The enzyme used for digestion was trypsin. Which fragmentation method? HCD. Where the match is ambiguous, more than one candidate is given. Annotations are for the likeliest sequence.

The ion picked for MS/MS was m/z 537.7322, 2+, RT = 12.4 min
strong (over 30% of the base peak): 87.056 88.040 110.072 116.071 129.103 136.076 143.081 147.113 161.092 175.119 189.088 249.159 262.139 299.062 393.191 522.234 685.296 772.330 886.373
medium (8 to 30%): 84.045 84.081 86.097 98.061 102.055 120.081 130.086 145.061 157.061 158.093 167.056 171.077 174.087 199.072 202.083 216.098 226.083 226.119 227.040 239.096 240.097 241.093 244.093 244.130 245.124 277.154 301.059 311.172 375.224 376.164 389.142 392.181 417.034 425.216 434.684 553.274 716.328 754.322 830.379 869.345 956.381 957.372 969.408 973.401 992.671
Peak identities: 84.045 immonium E-H2O, 87.056 immonium N, 102.055 immonium E, 136.076 immonium Y, 158.093 y1-NH3, 161.092 a2, 171.077 b2-H2O, 174.087 internal SN-CO, 175.119 y1, 189.088 b2, 202.083 internal SN, 245.124 y2-NH3, 376.164 y3-NH3, 393.191 y3, 434.684 y7-H2O++, 522.234 y4, 685.296 y5, 754.322 y6-H2O, 772.330 y6, 869.345 y7-NH3, 886.373 y7, 956.381 y8-NH3, 973.401 y8
ID: TSNSYEMSR (0.99)
PTMs: none
Error: +4.7 ppm
Explained intensity: 51%
Cleavages seen: 7 of 8
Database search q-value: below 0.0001